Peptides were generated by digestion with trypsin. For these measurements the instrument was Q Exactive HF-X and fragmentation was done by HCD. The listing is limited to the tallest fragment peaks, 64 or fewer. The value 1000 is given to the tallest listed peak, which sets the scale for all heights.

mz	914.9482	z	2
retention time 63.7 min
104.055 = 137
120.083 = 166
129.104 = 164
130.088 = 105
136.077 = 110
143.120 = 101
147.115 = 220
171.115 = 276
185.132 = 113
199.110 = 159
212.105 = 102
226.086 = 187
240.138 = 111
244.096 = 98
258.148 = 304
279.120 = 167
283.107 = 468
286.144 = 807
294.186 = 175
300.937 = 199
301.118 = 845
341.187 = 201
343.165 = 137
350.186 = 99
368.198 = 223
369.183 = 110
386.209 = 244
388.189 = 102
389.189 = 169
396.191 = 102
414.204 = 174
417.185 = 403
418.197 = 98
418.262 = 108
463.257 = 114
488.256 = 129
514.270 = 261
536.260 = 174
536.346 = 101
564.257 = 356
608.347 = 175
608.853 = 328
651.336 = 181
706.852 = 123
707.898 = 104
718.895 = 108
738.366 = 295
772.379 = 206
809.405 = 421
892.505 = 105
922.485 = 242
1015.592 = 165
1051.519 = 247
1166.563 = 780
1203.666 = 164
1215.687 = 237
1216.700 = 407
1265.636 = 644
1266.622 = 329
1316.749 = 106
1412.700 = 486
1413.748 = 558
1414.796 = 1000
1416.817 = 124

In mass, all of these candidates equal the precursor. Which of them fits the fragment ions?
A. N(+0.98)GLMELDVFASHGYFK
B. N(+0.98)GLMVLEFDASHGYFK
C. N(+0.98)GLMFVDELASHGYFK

It's C: N(+0.98)GLMFVDELASHGYFK. Compare the matched b and y ions: 11 for A, 11 for B and 16 for C.

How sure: very high
Ion assignments:
| m/z | ion |
|---|---|
| 104.055 | immonium M |
| 120.083 | immonium F |
| 129.104 | y(1)-H2O |
| 130.088 | y(1)-NH3 |
| 136.077 | immonium Y |
| 143.120 | int(GL-CO) |
| 147.115 | y(1) |
| 171.115 | int(GL) |
| 185.132 | int(LA) |
| 258.148 | a(3) |
| 279.120 | int(MF) |
| 286.144 | b(3) |
| 294.186 | y(2) |
| 389.189 | a(4) |
| 417.185 | b(4) |
| 514.270 | y(4) |
| 536.260 | a(5) |
| 564.257 | b(5) |
| 651.336 | y(5) |
| 706.852 | y(12)²⁺ |
| 738.366 | y(6) |
| 772.379 | y(13)²⁺ |
| 809.405 | y(7) |
| 922.485 | y(8) |
| 1051.519 | y(9) |
| 1166.563 | y(10) |
| 1265.636 | y(11) |
| 1412.700 | y(12) |